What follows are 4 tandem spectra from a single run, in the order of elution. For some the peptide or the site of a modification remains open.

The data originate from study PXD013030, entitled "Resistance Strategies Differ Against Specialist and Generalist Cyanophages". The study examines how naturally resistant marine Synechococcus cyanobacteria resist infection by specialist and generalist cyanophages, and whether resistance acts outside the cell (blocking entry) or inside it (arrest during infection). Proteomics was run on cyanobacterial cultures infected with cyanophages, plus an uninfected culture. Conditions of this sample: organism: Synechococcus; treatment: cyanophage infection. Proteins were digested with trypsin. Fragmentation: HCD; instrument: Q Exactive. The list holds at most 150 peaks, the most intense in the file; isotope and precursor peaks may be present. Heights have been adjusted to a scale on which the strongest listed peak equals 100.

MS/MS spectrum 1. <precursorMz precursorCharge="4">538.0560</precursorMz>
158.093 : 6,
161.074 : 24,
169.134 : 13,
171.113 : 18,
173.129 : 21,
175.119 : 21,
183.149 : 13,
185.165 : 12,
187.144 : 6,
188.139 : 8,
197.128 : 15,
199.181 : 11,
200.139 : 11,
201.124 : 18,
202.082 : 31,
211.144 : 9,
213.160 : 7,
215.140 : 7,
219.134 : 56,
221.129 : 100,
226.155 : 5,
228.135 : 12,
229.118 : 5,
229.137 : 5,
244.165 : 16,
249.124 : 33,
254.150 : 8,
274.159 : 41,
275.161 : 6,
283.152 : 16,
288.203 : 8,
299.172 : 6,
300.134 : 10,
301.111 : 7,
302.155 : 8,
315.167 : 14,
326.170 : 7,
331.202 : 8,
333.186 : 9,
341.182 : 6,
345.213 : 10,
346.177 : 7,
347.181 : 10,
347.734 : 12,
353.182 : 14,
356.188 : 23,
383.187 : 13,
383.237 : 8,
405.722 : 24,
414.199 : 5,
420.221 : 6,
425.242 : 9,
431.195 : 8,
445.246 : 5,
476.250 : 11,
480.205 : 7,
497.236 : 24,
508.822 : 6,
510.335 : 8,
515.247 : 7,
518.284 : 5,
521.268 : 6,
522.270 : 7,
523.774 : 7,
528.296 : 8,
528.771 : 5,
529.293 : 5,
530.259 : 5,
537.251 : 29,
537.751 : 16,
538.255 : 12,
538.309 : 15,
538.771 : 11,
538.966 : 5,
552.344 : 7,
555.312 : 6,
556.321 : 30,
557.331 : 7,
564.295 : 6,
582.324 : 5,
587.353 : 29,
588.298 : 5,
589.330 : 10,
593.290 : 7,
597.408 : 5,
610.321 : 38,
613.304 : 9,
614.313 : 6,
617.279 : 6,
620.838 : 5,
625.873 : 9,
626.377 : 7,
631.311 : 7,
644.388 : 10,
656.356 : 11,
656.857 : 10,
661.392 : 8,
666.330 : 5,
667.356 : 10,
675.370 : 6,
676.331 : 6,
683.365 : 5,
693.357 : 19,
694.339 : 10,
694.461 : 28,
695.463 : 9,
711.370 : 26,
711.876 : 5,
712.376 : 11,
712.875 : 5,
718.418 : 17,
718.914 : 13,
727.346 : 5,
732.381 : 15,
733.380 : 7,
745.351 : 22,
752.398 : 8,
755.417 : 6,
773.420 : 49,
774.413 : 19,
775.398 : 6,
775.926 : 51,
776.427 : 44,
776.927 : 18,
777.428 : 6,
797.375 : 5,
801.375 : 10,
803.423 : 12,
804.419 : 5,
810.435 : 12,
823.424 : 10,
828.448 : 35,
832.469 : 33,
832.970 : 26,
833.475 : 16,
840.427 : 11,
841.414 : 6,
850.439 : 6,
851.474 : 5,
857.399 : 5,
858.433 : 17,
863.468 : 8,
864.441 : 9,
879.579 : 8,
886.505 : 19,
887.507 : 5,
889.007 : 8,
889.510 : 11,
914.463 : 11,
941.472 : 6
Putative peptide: AVSNLIDNAFSHGKPPIVIR isolated at M+1
Confidence: near certain
Modified residues: none | Precursor neutral mass: 2148.195 Da (M+1 peak)
Matched peaks: y14++ 775.926 | y14++ isotope 776.427 | y15++ 832.469 | y6 694.461 | y15++ isotope 832.970 | y1 175.119 | b2 171.113 | y14++ 2nd isotope 776.927 | y13++ 718.418 | y15++ 2nd isotope 833.475 | y13++ isotope 718.914 | y6++ 347.734 | y16++ isotope 889.510 | y11++ 625.873 | y6 isotope 695.463 | y2 288.203 | y12++ 661.392 | y16++ 889.007 | y8 879.579 | y10++ 552.344 | y11++ isotope 626.377 | y1-NH3 158.093 | y9++ 508.822 | y14++ 3rd isotope 777.428 | y15+++ 555.312 | y5 597.408

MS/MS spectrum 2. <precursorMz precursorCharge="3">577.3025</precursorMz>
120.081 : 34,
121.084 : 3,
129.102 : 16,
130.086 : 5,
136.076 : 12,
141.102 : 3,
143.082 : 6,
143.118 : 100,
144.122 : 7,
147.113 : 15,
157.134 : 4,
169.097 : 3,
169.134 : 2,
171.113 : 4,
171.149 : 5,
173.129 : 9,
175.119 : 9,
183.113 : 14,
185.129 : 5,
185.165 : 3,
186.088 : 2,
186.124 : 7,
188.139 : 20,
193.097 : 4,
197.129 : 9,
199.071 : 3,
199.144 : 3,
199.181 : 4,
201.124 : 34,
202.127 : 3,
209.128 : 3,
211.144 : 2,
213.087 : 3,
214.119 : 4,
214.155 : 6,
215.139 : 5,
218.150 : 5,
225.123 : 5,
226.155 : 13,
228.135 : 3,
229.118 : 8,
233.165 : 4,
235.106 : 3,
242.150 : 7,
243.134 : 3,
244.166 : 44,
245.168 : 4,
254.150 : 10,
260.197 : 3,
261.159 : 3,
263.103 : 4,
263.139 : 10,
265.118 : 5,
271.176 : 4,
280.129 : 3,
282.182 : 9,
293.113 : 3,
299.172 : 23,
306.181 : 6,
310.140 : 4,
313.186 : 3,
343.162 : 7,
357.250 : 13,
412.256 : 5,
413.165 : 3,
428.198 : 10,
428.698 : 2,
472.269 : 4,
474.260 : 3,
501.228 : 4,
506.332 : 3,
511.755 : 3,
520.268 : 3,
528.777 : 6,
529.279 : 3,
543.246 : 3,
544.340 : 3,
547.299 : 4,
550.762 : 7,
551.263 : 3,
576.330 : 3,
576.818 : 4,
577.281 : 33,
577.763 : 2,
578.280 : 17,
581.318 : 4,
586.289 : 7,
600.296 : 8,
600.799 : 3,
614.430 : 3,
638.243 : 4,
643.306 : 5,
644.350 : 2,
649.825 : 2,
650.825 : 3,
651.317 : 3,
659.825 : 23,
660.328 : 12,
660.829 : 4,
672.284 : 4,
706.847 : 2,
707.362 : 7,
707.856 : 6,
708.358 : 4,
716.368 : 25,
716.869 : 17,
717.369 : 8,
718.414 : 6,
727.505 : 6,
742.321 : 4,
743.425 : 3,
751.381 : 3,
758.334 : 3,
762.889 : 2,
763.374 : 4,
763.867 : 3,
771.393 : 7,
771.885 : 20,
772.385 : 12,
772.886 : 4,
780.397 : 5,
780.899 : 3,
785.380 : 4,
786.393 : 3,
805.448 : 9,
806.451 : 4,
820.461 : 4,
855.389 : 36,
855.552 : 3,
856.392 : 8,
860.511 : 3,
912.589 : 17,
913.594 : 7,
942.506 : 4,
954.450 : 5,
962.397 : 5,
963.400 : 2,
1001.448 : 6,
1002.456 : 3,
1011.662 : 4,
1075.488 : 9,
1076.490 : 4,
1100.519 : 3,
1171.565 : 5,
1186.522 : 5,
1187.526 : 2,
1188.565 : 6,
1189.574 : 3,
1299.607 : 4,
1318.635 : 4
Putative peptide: [Carbamidomethyl]-IQIFDNHSFVDLPK
Confidence: very likely
Modified residues: carbamidomethylation on the N-terminus | Precursor neutral mass: 1728.886 Da
Matched peaks: a1 143.118 | y2 244.166 | imm. F 120.081 | DL-CO internal 201.124 | y12++ 716.368 | y11++ 659.825 | b2 299.172 | y13-NH3++ 771.885 | y12++ isotope 716.869 | y1-H2O 129.102 | y1 147.113 | y3 357.250 | y2-H2O 226.155 | y11++ isotope 660.328 | y13-NH3++ isotope 772.385 | y7 805.448 | DL internal 229.118 | y12++ 2nd isotope 717.369 | y12-H2O++ 707.362 | QI internal 242.150 | y10++ 586.289 | a1 isotope 144.122 | y13-H2O++ 771.393 | y9++ 528.777 | QI-CO internal 214.155 | y6 718.414 | y13++ 780.397 | y1-NH3 130.086 | b3 412.256 | y10 1171.565 | y13-NH3++ 2nd isotope 772.886 | a2 271.176 | IF-CO internal 233.165 | b1 171.113 | y2 isotope 245.168 | y11 1318.635 | FD internal 263.103 | y7 isotope 806.451 | y11++ 2nd isotope 660.829 | y8 942.506 | y11-NH3++ 651.317 | y13++ isotope 780.899 | y9-NH3++ 520.268 | y11-H2O++ 650.825 | SF internal 235.106 | IF internal 261.159 | y9++ isotope 529.279 | DL-CO internal isotope 202.127 | imm. F isotope 121.084 | LP internal 211.144

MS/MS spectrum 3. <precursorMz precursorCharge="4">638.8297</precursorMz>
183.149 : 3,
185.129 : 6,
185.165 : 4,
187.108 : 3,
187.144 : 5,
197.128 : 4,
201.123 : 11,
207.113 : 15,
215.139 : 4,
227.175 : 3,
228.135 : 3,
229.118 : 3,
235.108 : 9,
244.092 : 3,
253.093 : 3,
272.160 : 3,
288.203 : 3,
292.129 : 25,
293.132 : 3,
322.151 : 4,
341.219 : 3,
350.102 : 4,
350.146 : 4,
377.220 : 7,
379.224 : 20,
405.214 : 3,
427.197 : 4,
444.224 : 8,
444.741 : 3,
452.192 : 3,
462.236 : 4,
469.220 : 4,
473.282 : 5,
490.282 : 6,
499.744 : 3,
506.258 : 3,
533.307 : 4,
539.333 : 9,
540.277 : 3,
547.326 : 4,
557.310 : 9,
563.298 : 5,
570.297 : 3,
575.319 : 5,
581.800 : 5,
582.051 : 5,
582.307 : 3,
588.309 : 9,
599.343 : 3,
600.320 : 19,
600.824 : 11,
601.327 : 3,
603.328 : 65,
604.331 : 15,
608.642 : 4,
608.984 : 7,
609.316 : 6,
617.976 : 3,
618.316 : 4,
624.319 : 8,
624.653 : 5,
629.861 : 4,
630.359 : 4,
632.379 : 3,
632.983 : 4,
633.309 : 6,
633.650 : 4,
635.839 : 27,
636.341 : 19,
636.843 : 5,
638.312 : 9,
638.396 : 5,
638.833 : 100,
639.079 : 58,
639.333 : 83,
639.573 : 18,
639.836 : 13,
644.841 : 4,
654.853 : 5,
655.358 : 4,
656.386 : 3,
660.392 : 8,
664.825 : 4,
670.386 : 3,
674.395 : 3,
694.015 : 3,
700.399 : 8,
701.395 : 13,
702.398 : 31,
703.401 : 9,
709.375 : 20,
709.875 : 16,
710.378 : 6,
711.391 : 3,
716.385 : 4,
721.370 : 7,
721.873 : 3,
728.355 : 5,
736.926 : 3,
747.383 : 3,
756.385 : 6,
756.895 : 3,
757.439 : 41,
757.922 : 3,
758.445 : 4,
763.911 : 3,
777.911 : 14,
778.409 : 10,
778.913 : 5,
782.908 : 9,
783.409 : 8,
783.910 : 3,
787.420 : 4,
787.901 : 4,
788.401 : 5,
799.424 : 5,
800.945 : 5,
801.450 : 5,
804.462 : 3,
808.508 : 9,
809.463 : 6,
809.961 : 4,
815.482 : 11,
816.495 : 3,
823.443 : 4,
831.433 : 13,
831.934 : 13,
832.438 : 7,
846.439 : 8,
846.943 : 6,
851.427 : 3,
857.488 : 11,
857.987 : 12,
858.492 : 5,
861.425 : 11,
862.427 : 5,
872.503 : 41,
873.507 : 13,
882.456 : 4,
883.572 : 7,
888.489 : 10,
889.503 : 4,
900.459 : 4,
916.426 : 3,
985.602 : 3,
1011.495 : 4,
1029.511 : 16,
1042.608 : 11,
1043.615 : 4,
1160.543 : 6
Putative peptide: not identified
Precursor neutral mass: 2551.290 Da

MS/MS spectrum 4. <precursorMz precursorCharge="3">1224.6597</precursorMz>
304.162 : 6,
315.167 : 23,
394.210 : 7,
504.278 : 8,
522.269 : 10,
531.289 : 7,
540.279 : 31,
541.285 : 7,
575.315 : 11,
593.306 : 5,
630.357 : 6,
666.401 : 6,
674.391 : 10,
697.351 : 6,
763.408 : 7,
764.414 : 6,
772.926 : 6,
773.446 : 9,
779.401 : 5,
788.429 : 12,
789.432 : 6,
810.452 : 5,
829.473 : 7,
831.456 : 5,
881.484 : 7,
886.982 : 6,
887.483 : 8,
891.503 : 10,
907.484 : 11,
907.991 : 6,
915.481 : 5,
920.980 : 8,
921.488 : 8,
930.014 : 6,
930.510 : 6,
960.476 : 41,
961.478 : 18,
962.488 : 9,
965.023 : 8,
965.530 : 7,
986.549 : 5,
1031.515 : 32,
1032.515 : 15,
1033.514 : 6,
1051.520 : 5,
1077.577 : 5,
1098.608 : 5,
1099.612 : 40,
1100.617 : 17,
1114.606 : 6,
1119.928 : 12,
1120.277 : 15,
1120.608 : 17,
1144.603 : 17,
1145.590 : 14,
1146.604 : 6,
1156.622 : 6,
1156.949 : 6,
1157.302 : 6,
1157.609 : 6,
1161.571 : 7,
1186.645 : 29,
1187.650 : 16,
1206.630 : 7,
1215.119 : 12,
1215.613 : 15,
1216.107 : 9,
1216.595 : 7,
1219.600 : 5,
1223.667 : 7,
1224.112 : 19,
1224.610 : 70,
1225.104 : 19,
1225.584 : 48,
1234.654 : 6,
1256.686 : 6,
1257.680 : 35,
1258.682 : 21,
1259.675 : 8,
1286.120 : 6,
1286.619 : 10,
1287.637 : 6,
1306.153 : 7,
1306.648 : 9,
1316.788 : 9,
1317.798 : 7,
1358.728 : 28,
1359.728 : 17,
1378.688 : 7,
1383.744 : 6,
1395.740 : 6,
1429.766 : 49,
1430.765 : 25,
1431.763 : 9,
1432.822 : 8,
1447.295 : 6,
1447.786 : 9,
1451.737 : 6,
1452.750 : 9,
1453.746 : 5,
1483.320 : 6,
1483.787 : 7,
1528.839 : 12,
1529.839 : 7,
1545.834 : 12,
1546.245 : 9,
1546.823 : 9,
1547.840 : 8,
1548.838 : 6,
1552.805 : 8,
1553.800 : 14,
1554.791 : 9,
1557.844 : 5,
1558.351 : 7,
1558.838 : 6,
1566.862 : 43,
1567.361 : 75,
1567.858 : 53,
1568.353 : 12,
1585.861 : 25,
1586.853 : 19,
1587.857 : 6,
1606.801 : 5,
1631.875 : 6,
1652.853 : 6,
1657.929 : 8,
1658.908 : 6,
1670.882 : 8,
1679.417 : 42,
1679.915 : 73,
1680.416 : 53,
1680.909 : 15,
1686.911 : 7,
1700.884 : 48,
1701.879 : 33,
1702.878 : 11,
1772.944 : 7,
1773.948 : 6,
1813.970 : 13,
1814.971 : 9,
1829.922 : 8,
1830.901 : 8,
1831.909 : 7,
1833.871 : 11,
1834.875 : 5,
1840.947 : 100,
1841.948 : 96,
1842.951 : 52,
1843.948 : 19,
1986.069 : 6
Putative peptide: SVQPGAPAAGAGLKPGDVITAIN[Deamidated]GVATASPTQVVATVER
Confidence: near certain
Modified residues: deamidation on N23 | Precursor neutral mass: 3670.957 Da
Matched peaks: y33++ isotope 1567.361 | y36++ isotope 1679.915 | y36++ 2nd isotope 1680.416 | y33++ 2nd isotope 1567.858 | y14 1429.766 | y17 1700.884 | y33++ 1566.862 | y36++ 1679.417 | y10 1099.612 | y12 1257.680 | y17 isotope 1701.879 | b6 540.279 | y11 1186.645 | y13 1358.728 | y16 1585.861 | y14 isotope 1430.765 | b3 315.167 | y12 isotope 1258.682 | y16 isotope 1586.853 | y13 isotope 1359.728 | y10 isotope 1100.617 | y11 isotope 1187.650 | y36++ 3rd isotope 1680.909 | y18 1813.970 | y15 1528.839 | y33++ 3rd isotope 1568.353 | y17 2nd isotope 1702.878 | y18++ 907.484 | y5 575.315 | b6-H2O 522.269 | y6 674.391 | y18 isotope 1814.971 | y7 773.446 | y14 2nd isotope 1431.763 | y30++ isotope 1447.786 | y4 504.278 | y12 2nd isotope 1259.675 | y36-NH3++ 1670.882 | y33-H2O++ isotope 1558.351 | b6 isotope 541.285 | b19 1686.911 | y15 isotope 1529.839 | b4-H2O 394.210 | y16 2nd isotope 1587.857 | y30++ 1447.295 | b21++ isotope 930.510 | b28-H2O++ 1234.654 | y18++ isotope 907.991 | b26++ 1157.609 | y2 304.162 | b21++ 930.014 | y20 1986.069 | y33-H2O++ 1557.844 | b22++ 986.549 | b9 779.401 | b13 1077.577